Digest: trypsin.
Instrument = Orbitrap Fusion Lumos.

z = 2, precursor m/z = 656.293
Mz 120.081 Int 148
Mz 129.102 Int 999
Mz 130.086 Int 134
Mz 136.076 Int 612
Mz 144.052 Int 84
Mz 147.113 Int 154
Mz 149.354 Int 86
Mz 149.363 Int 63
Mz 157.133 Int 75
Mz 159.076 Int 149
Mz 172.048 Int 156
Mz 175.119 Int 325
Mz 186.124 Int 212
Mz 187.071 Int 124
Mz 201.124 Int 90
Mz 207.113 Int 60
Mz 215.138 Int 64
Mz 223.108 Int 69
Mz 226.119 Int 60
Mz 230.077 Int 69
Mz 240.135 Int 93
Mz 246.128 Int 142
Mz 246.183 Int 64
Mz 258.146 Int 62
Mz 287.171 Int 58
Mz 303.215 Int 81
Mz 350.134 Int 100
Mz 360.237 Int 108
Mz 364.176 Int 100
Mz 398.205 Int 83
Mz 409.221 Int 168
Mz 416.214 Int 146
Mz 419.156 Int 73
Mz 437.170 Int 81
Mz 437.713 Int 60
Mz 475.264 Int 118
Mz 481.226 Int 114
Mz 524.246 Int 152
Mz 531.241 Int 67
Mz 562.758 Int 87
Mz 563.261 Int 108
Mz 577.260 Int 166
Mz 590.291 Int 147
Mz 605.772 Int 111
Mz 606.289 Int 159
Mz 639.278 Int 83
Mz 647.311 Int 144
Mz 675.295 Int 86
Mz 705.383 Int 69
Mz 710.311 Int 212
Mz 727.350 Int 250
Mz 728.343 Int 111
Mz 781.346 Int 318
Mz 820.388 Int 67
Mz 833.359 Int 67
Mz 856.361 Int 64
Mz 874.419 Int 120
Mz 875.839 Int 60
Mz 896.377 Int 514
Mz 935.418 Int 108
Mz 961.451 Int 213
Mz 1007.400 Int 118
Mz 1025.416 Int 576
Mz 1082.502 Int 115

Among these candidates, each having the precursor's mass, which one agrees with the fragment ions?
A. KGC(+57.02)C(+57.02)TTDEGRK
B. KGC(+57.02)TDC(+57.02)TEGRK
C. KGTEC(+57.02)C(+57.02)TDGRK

Final answer: C, KGTEC(+57.02)C(+57.02)TDGRK.

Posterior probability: 0.99
Matched peaks: 129.102 y1-H2O | 130.086 y1-NH3 | 147.113 y1 | 186.124 b2 | 287.171 b3 | 303.215 y2 | 360.237 y3 | 398.205 b4-H2O | 416.214 b4 | 475.264 y4 | 896.377 y7 | 1007.400 y8-H2O | 1025.416 y8